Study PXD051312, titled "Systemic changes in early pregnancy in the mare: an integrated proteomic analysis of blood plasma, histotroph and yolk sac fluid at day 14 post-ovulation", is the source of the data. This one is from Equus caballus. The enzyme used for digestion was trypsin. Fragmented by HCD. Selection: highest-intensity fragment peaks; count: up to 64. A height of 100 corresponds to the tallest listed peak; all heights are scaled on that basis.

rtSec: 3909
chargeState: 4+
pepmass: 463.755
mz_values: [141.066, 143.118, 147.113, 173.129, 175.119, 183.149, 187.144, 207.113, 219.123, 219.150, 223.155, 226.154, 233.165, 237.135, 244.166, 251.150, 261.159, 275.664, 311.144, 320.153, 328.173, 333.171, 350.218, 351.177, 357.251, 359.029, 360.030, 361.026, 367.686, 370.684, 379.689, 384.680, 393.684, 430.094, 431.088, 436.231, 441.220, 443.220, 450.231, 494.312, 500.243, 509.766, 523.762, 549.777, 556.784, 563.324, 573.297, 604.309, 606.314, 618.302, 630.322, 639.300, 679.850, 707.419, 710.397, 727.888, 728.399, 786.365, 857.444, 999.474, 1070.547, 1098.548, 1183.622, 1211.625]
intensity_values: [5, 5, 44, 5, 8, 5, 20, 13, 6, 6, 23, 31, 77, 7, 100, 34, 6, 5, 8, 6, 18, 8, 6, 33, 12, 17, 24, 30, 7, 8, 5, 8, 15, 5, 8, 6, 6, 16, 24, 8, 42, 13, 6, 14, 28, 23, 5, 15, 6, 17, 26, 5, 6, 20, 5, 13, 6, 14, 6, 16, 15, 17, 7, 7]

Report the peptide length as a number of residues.
It contains 16 residues.

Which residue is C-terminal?
Residue: lysine (K).

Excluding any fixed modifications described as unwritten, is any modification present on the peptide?
No, none to report.

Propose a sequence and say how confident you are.
1. FLGNRHSSFVNVHLPK [99%]

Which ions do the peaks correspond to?
147.11 -> y1, 244.17 -> y2, 357.25 -> y3, 494.31 -> y4, 707.42 -> y6, 261.16 -> b2, 450.23 -> b8^2+, 523.76 -> b9^2+, 573.30 -> b10^2+, 630.32 -> b11^2+, 679.85 -> b12^2+, 226.15 -> y2-H2O, 441.22 -> b8-H2O^2+, 233.17 -> a2, 328.17 -> int(GNR), 350.22 -> int(VHL), 351.18 -> int(NVH)

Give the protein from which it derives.
Alpha-1-antiproteinase 2 (P38029), residues 302 to 317; the same sequence is also encoded elsewhere (other genes: 13).

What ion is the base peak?
m/z 244.166, ion y2, the last 2 residues (PK), charge 1+.

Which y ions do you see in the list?
y1, y2, y3, y4 and y6.